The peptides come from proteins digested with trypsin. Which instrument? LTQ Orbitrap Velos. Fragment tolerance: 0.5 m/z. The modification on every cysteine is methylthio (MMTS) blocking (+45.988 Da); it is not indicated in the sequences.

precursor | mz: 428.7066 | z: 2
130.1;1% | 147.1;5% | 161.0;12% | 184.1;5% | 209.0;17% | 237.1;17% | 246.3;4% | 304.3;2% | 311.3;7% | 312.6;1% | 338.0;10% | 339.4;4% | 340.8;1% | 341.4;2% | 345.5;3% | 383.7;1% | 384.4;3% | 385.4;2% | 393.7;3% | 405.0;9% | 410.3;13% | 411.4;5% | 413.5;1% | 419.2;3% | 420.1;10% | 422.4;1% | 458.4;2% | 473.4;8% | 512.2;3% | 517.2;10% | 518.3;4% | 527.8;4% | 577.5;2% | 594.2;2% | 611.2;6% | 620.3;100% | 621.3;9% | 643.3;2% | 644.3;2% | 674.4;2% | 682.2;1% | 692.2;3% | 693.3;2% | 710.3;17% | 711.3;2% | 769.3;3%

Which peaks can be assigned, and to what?
147.1 y1; 246.3 y2; 473.4 y4; 620.3 y5; 769.3 y6; 237.1 b2; 512.2 b4; 611.2 b5; 710.3 b6; 692.2 b6-H2O; 209.0 a2; 621.3 y5 M+1; 711.3 b6 M+1

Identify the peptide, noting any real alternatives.
SCFQVVK (99%)

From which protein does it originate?
Ribonuclease UK114-like protein (BEMITA_LOCUS6948, A0A7S5HG00), residues 106 to 112.